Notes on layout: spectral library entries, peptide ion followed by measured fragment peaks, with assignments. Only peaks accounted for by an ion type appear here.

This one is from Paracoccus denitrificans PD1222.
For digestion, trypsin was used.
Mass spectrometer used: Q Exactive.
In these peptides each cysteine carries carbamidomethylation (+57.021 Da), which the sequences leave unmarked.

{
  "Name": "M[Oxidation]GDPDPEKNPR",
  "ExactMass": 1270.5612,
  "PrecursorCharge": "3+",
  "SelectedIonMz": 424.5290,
  "peakList": [[88.040,7,"imm(D)"],[102.055,5,"imm(E)"],[141.066,6,"b2-CH4SO"],[175.119,8,"y1"],[185.092,10,"DP-CO internal"],[199.108,16,"PE-CO internal"],[205.064,16,"b2"],[213.087,26,"DP internal"],[227.103,14,"PE internal"],[255.145,3,"y2-NH3"],[256.093,35,"b3-CH4SO"],[257.659,5,"y4^2+"],[272.172,21,"y2"],[320.091,15,"b3"],[328.114,3,"DPD internal"],[361.700,3,"y6-H2O^2+"],[362.194,3,"y6-NH3^2+"],[369.189,3,"y3-NH3"],[370.707,100,"y6^2+"],[386.215,26,"y3"],[403.196,6,"precursor-CH4SO^3+"],[428.219,4,"y7^2+"],[468.173,24,"b5-CH4SO"],[476.747,25,"y8^2+"],[514.311,39,"y4"],[532.172,3,"b5"],[643.353,23,"y5"],[740.405,23,"y6"],[855.437,3,"y7"]]
}
Probability: 99%

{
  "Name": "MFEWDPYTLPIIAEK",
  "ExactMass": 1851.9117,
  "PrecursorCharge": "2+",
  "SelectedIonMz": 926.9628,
  "peakList": [[147.113,7,"y1"],[159.092,16,"imm(W)"],[211.144,9,"LP internal"],[233.129,9,"PY-CO internal"],[249.124,7,"FE-CO internal"],[251.122,100,"a2"],[261.123,7,"PY internal"],[276.156,6,"y2"],[277.119,26,"FE internal"],[279.116,73,"b2"],[302.114,6,"WD internal"],[324.229,8,"LPI internal"],[344.161,10,"PYT-H2O internal"],[347.193,19,"y3"],[362.171,9,"PYT internal"],[395.265,6,"PIIA internal"],[408.159,62,"b3"],[413.146,17,"EWD-H2O internal"],[431.156,12,"EWD internal"],[460.277,14,"y4"],[475.256,8,"PYTL internal"],[524.308,6,"y9^2+"],[572.834,6,"y10^2+"],[578.225,8,"FEWD internal"],[670.414,79,"y6"],[685.391,6,"PYTLPI internal"],[709.268,10,"b5"],[783.500,14,"y7"],[884.543,14,"y8"],[1047.610,7,"y9"],[1144.662,85,"y10"],[1259.692,23,"y11"],[1445.767,10,"y12"]]
}
Probability: 99%

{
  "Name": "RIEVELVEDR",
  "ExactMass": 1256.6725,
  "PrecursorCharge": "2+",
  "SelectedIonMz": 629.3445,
  "peakList": [[102.056,13,"imm(E)"],[112.088,16,"imm(R-NH3)"],[157.109,12,"y1-H2O"],[158.093,13,"y1-NH3"],[175.119,100,"y1"],[290.146,63,"y2"],[620.833,51,"precursor-NH3^2+"],[627.350,9,"b5"],[839.501,12,"b7"],[859.453,9,"y7"],[968.545,28,"b8"],[1083.565,31,"b9"],[1101.579,14,"y9"]]
}
Probability: 99%